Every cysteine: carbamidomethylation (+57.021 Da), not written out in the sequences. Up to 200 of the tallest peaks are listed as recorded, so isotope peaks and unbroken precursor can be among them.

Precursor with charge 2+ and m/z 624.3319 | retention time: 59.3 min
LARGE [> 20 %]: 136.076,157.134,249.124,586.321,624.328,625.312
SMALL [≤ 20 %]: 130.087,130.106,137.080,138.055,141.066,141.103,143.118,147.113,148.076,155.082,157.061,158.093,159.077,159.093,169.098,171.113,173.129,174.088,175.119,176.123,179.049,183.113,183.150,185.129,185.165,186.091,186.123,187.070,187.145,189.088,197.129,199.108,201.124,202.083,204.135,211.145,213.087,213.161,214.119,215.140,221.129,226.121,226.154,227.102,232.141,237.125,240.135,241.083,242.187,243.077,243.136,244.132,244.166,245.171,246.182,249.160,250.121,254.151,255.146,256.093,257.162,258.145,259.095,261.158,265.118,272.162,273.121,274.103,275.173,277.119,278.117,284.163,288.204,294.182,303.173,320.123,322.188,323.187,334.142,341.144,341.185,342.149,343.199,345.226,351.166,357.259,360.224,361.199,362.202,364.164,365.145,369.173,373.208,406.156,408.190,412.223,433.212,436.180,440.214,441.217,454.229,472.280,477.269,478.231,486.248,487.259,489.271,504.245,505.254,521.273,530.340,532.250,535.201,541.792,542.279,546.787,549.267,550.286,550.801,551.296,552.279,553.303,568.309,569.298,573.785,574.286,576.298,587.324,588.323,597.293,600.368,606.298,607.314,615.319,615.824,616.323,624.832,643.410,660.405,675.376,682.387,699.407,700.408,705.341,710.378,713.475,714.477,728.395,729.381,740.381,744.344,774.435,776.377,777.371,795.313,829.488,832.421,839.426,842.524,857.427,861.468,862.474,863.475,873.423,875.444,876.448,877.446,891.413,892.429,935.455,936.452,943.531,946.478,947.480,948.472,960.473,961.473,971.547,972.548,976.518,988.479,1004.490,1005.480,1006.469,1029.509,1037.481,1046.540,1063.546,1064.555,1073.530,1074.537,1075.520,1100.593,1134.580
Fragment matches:
y1-NH3	130.087
y1	147.113
y2-H2O	226.154
y2	244.166
y2 M+1	245.171
a2	249.124
b2	277.119
b3	406.156
y4	472.280
y8-H2O 2+	477.269
b4	535.201
y9-H2O 2+	541.792
b9-H2O 2+	542.279
y9 2+	550.801
y5	600.368
p-H2O 2+	615.319
p-H2O 2+ M+1	615.824
p-H2O 2+ M+2	616.323
p 2+	624.328
p 2+ M+1	624.832
b6	776.377
b7	891.413
y8	971.547
y8 M+1	972.548
b8	1004.490
y9	1100.593
Assignment: FEEELKDLPK
Confidence: 0.99
Share of listed intensity explained: 23%; Stretches of unproven order: none

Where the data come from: The sample was sourced from Bombyx mori. The sample: material: whole animal; time: pupa, day 3 post-pupation; stage: pupa. Protein cleavage by trypsin. These are HCD spectra acquired on Orbitrap Exploris 480.